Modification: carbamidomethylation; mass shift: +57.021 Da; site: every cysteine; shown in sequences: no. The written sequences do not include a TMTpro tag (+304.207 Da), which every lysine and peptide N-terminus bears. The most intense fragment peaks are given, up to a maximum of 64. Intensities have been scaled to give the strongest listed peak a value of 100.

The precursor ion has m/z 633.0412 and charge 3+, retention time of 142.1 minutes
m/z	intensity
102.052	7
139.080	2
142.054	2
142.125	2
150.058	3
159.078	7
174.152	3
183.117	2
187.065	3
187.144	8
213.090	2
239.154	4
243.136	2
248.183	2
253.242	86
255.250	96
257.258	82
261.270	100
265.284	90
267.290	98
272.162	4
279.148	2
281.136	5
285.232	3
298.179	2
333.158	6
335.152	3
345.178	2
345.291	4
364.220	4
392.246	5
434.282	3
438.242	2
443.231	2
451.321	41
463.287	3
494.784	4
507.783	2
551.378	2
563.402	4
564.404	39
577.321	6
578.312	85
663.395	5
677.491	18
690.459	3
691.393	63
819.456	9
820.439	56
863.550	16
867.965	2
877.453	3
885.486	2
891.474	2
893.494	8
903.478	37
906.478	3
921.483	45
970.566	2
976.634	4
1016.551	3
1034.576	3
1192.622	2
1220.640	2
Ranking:
1. SADIETIGEILK (confident)
Calculated monoisotopic mass: 1896.1065 Da; Error: -2.5 ppm; Share of listed intensity explained: 39%; Bond coverage: 10 of 11; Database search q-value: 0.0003; Organism: Cricetulus griseus; Specificity: one end was not made by the enzyme; Order not fixed by the main ion series: G8-E9
Interpreted peaks: 272.16 (int TIG) | 392.25 (b1) | 451.32 (y1) | 463.29 (b2) | 564.40 (y2) | 578.31 (b3) | 677.49 (y3) | 691.39 (b4) | 820.44 (b5) | 863.55 (y5) | 893.49 (a6) | 903.48 (b6-H2O) | 921.48 (b6) | 976.63 (y6) | 1016.55 (b7-H2O) | 1034.58 (b7) | 1220.64 (b9)

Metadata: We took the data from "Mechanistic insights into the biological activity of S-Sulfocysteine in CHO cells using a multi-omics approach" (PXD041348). The origin of the sample is Cricetulus griseus. Conditions of this sample: run type: fraction series; strain: CHO-K1 GS; material: cells; extract: tryptic peptides, high pH reversed-phase fraction; fraction: fraction 2. Proteins were digested with trypsin. The mass spectrometer was timsTOF Pro.